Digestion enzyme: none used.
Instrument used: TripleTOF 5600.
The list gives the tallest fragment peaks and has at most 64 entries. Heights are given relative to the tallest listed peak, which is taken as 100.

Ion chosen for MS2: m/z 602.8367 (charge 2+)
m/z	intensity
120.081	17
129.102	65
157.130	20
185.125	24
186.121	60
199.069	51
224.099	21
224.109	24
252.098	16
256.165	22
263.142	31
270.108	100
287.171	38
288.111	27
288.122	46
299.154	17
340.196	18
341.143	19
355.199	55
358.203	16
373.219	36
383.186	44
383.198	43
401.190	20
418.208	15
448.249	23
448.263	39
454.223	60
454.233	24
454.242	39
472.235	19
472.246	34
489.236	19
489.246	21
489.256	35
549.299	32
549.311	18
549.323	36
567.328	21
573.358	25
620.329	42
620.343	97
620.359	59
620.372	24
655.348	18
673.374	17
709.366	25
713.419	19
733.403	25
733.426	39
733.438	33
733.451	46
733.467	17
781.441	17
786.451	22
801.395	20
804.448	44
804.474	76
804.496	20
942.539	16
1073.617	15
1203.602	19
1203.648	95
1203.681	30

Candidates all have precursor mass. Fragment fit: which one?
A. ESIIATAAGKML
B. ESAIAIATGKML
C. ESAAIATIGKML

Option B, ESAIAIATGKML. Ion types: b and y; matched: 3 for A, 10 for B and 6 for C.

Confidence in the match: 99%
Explained peaks:
199.07	b2-H2O+
256.17	internal AIA
263.14	y2+
270.11	b3-H2O+
287.17	internal TGK
288.12	b3+
358.20	y7-H2O++
383.20	b4-H2O+
401.19	b4+
418.21	internal TGKM
448.26	y4+
454.23	b5-H2O+
472.24	b5+
549.31	y5+
567.33	b6-H2O+
620.34	y6+
733.43	y7+
786.45	y8-H2O+
804.47	y8+
942.54	b10+